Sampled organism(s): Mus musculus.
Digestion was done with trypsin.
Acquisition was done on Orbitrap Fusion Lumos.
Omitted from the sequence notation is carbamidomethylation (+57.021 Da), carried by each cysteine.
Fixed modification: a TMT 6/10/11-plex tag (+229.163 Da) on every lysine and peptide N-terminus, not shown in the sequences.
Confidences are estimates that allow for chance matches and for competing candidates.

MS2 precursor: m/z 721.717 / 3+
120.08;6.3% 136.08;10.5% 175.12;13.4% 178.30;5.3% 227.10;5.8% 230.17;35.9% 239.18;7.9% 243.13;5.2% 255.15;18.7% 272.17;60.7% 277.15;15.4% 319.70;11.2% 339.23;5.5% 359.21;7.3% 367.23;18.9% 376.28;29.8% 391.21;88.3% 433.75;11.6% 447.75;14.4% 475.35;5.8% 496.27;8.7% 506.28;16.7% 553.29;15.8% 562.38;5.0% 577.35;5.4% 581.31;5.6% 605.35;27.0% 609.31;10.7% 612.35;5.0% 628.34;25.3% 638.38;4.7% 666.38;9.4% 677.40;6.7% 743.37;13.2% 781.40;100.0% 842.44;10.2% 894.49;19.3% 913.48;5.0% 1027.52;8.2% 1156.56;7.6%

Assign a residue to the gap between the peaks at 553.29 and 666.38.
The peaks are 113.09 apart, matching leucine or isoleucine (L/I) with residue mass 113.08.

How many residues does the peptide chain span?
17 residues long.

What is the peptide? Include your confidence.
HEGLDIIENAVDNLEPR
Confidence: secure

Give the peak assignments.
781.40 is b(5)+, 391.21 is b(5)++, 272.17 is y(2)+, 230.17 is cleaved tag, 628.34 is y(5)+, 894.49 is b(6)+, 367.23 is b(1)+, 255.15 is y(2)-NH3+, 553.29 is b(3)+, 277.15 is b(3)++, 447.75 is b(6)++, 175.12 is y(1)+, 743.37 is y(6)+, 842.44 is y(7)+, 666.38 is b(4)+, 496.27 is b(2)+, 1027.52 is y(9)+, 1156.56 is y(10)+, 227.10 is internal EP, 339.23 is a(1)+, 243.13 is internal IE, 913.48 is y(8)+, 638.38 is a(4)+

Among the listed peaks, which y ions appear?
y1, y2, y5, y6, y7, y8, y9 and y10.

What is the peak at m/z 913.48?
m/z 913.48 is labelled y(8)+, which refers to the last 8 residues (AVDNLEPR), charge 1+.

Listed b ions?
b1, b2, b3, b4, b5 and b6.